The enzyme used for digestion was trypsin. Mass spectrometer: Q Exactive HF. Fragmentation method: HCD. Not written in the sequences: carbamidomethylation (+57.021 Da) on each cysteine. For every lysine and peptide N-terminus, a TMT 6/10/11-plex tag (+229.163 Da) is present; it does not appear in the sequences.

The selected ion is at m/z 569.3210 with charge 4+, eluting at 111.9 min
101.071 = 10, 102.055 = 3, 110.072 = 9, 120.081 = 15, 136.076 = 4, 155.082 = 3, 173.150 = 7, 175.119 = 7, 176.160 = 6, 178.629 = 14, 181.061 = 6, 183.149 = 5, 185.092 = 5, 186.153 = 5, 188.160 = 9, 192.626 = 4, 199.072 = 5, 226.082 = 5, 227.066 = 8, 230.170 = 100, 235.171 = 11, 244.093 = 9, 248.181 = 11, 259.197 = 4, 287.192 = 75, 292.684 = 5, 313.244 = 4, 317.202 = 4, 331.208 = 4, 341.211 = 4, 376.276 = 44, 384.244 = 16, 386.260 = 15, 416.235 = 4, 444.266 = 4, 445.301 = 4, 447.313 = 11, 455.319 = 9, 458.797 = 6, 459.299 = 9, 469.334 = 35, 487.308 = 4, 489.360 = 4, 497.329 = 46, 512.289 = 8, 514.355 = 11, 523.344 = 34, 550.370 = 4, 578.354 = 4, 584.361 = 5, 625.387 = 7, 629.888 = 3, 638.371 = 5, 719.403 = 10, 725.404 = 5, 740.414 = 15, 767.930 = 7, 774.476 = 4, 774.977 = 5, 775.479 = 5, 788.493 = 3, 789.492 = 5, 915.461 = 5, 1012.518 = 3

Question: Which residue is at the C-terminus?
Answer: It is lysine (K).

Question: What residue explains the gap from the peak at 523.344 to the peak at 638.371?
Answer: The step is 115.027; aspartate (D) has residue mass 115.027 and matches it.

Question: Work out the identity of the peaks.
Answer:
376.276,y1
523.344,y2
638.371,y3
725.404,y4
719.403,y8 2+
767.930,y9 2+
512.289,y9 3+
287.192,b1
384.244,b2
497.329,b3
625.387,b4
740.414,b5
259.197,a1
469.334,a3
244.093,int QD
455.319,int PK
487.308,int KE
584.361,int PKE
915.461,int PKEESD
101.071,immonium Q
102.055,immonium E
120.081,immonium F
230.170,whole tag

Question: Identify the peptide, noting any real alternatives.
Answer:
#1 GPLQDPPKEESDFK	high

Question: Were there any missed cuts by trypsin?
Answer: Yes, 1; the enzyme did not cut after K8.

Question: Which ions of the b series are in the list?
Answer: b1, b2, b3, b4 and b5.